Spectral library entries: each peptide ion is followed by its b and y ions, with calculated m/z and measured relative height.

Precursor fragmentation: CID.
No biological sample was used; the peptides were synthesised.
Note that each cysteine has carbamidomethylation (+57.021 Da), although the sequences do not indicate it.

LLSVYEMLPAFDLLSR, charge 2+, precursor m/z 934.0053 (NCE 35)
(918.504,100%) y8+
(705.382,27%) b6+
(1031.588,19%) y9+
(1162.629,11%) y10+
(836.422,10%) b7+
(1291.672,9%) y11+
(1454.735,8%) y12+
(949.506,6%) b8+
(603.346,4%) y5+
(750.414,3%) y6+
(820.921,3%) y14++
(821.452,3%) y7+
(1264.665,2%) b11+
(488.319,1%) y4+
(576.339,1%) b5+
(727.871,1%) y12++
(1117.596,1%) b10+

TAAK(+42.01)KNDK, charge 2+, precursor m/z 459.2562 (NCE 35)
(373.214,100%) y6++
(745.420,49%) y6+
(408.732,41%) y7++
(376.183,24%) y3+
(173.092,22%) b2+
(674.383,22%) y5+
(504.278,21%) y4+
(771.400,18%) b7+
(414.235,17%) b4+
(244.129,11%) b3+
(147.113,9%) y1+
(386.203,9%) b7++
(656.373,7%) b6+
(816.457,6%) y7+
(262.140,4%) y2+
(328.690,4%) b6++
(337.695,3%) y5++
(542.330,3%) b5+

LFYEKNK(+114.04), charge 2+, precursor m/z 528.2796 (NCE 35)
(795.404,100%) b6+
(261.160,35%) b2+
(632.336,19%) y4+
(398.203,18%) y5++
(471.738,15%) y6++
(503.294,11%) y3+
(424.223,7%) b3+
(375.199,6%) y2+
(553.266,4%) b4+
(942.468,3%) y6+
(681.361,2%) b5+

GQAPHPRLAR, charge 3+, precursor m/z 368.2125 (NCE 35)
(459.275,100%) y8++
(423.756,66%) y7++
(186.087,25%) b2+
(257.124,13%) b3+
(306.701,10%) y5++
(375.230,4%) y6++
(515.341,4%) y4+
(359.240,3%) y3+
(258.174,2%) y4++
(491.236,2%) b5+

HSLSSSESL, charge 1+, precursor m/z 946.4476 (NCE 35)
(728.321,100%) b7+
(815.353,78%) b8+
(722.357,31%) y7+
(425.214,15%) b4+
(599.278,15%) b6+
(512.246,14%) b5+
(809.389,12%) y8+
(338.182,10%) b3+
(522.241,5%) y5+
(609.273,4%) y6+
(435.209,2%) y4+
(348.177,1%) y3+

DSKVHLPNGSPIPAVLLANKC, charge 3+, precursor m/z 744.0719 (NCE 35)
(985.550,100%) y9+
(1132.575,68%) b11+
(605.308,39%) y5+
(1245.659,36%) b12+
(718.392,33%) y6+
(1026.584,33%) b20++
(623.333,32%) b12++
(813.454,23%) b16++
(492.223,22%) y4+
(680.373,22%) b6+
(727.395,20%) y14++
(775.922,20%) y15++
(1035.522,19%) b10+
(869.996,17%) b17++
(756.912,16%) b15++
(817.460,16%) y7+
(566.791,13%) b11++
(832.464,12%) y16++
(1195.687,12%) y11+
(962.536,11%) b19++
(567.289,10%) b5+
(598.347,9%) y11++
(905.515,9%) b18++
(421.186,8%) y3+
(888.497,7%) y8+
(549.821,6%) y10++
(707.378,6%) b14++
(948.490,6%) b9+
(671.859,5%) b13++
(777.425,5%) b7+
(430.230,4%) b4+
(518.265,4%) b10++
(641.863,4%) y12++
(891.468,4%) b8+
(950.527,4%) y18++
(307.143,3%) y2+
(670.374,3%) y13++
(900.993,2%) y17++
(1098.634,2%) y10+
(1014.575,1%) y19++